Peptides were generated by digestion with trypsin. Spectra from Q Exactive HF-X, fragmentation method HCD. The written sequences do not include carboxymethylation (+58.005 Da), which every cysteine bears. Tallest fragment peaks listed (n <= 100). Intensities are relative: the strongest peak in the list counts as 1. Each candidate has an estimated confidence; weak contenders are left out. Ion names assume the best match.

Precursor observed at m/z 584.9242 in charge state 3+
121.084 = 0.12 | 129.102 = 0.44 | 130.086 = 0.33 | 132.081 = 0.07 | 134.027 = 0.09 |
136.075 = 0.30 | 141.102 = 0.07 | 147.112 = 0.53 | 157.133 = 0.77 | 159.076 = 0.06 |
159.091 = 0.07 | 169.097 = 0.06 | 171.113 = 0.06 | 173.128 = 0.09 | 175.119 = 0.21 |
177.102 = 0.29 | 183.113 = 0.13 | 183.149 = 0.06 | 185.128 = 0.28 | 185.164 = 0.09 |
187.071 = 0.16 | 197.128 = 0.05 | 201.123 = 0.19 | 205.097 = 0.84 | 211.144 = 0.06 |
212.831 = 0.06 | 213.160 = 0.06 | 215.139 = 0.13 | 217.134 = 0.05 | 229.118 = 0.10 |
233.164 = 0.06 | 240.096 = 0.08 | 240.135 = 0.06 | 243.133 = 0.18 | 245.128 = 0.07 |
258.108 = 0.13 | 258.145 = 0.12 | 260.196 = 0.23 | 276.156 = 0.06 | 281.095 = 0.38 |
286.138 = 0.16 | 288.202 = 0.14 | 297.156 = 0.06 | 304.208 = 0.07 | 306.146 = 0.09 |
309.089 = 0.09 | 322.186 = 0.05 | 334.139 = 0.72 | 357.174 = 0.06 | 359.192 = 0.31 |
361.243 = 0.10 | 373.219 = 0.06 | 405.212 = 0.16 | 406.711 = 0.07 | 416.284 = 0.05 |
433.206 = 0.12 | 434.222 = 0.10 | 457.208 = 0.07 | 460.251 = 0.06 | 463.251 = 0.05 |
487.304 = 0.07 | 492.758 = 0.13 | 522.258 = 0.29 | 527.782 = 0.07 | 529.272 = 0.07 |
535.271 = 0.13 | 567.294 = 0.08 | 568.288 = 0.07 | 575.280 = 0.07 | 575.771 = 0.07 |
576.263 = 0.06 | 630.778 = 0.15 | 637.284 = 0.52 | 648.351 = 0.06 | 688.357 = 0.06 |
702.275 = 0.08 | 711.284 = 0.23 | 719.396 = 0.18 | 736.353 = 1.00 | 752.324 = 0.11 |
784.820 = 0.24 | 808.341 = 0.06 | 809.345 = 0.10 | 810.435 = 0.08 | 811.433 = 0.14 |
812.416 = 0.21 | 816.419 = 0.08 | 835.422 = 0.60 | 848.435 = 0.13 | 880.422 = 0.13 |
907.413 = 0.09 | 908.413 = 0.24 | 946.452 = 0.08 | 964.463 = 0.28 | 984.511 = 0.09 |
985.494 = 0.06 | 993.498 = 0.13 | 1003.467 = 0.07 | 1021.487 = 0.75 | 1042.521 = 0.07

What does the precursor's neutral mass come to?
It comes to 1751.751 Da, via (m/z − 1.00728) × 3.

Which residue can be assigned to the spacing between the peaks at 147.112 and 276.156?
Measured gap 129.044 versus residue mass 129.043: a match to glutamate (E).

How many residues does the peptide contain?
16 residues.

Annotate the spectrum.
- 147.112: y1 +K
- 276.156: y2 +E
- 434.222: y4 +GT
- 535.271: y5 +T
- 648.351: y6 +L
- 719.396: y7 +A
- 848.435: y8 +E
- 985.494: y9 +H
- 1042.521: y10 +G
- 630.778: y12 2+ +GC
- 711.284: y13 2+ +C
- 784.820: y14 2+ +F
- 185.128: b2 +AL
- 129.102: y1-H2O
- 130.086: y1-NH3
- 258.145: y2-H2O
- 359.192: y3-H2O
- 702.275: y13-H2O 2+
- 157.133: a2

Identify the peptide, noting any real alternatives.
1) ALFCGCGHEALTGTEK [99%]